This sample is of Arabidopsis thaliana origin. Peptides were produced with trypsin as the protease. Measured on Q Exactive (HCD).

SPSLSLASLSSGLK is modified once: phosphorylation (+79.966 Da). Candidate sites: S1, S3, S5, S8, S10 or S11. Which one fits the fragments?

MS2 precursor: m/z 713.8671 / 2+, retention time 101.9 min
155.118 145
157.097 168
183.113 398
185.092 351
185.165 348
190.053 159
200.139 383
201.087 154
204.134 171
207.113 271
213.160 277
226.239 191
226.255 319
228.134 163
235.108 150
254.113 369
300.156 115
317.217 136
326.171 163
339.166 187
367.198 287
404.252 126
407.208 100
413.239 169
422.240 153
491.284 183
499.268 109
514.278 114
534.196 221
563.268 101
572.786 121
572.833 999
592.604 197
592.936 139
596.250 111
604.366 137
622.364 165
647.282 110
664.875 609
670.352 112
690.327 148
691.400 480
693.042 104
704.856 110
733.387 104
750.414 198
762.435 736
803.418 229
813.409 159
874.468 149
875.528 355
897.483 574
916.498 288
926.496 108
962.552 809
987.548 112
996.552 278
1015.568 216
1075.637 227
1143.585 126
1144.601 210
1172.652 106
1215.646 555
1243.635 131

It sits on S3: SPS[+79.9663]LSLASLSSGLK. ion(s): b2 at 185.092 and y13 2+ at 670.352 | fits: S3 | does not fit: S1. Looking at y10 at 962.552 and y11 at 1075.637, the match is with S3, not with S5. The evidence from y7 at 691.400, y8 at 762.435 and y10 at 962.552 fits S3 and not S8.

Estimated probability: 0.98
Fragment matches: 157.10: a2 | 185.09: b2 | 254.11: b3-H3PO4 | 317.22: y3 | 367.20: b4-H3PO4 | 404.25: y4 | 491.28: y5 | 534.20: b5-H2O | 572.83: y12-H3PO4 2+ | 604.37: y6 | 647.28: b6-H2O | 664.88: p-H3PO4 2+ | 670.35: y13 2+ | 691.40: y7 | 704.86: p-H2O 2+ | 762.44: y8 | 875.53: y9 | 962.55: y10 | 1075.64: y11
Likely also present: VKEEAQQLAM[+15.9949]VFQTVGAFK (3+), giving 422.24: y4 | 750.41: y7 | 813.41: b7 | 897.48: y8 | 926.50: b8 | 996.55: y9 | 1143.59: y10 | 1243.64: b11